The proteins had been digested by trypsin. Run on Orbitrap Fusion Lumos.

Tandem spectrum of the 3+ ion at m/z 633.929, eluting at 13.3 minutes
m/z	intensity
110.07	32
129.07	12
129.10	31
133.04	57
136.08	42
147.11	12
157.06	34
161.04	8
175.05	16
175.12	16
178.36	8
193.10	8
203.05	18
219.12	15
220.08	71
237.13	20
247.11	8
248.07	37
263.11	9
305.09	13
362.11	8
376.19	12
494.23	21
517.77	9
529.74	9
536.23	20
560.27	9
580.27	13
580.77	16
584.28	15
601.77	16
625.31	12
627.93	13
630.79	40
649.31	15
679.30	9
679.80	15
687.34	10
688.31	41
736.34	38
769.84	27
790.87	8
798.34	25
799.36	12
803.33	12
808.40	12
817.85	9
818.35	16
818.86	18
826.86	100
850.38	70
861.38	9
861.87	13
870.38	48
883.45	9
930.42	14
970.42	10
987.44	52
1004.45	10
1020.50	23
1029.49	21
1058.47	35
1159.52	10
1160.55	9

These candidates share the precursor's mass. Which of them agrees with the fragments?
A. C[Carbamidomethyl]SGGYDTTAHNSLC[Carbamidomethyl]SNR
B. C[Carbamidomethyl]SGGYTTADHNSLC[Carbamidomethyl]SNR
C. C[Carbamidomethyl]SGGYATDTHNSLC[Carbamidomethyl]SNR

It's A: C[Carbamidomethyl]SGGYDTTAHNSLC[Carbamidomethyl]SNR. Looking at matched b and y ions, we get 21 for A, 16 for B and 16 for C.

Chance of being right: 0.99
What each peak is: 175.12: y1 | 376.19: y3 | 536.23: y4 | 649.31: y5 | 736.34: y6 | 850.38: y7 | 987.44: y8 | 494.23: y8++ | 1058.47: y9 | 529.74: y9++ | 1159.52: y10 | 580.27: y10++ | 630.79: y11++ | 688.31: y12++ | 769.84: y13++ | 798.34: y14++ | 826.86: y15++ | 870.38: y16++ | 248.07: b2 | 305.09: b3 | 362.11: b4 | 970.42: y8-NH3 | 679.30: y12-H2O++ | 679.80: y12-NH3++ | 817.85: y15-H2O++ | 818.35: y15-NH3++ | 861.38: y16-H2O++ | 861.87: y16-NH3++ | 133.04: a1 | 220.08: a2 | 627.93: parent-H2O+++ | 110.07: imm. H | 136.08: imm. Y | 580.77: y10++ isotope | 818.86: y15-NH3++ isotope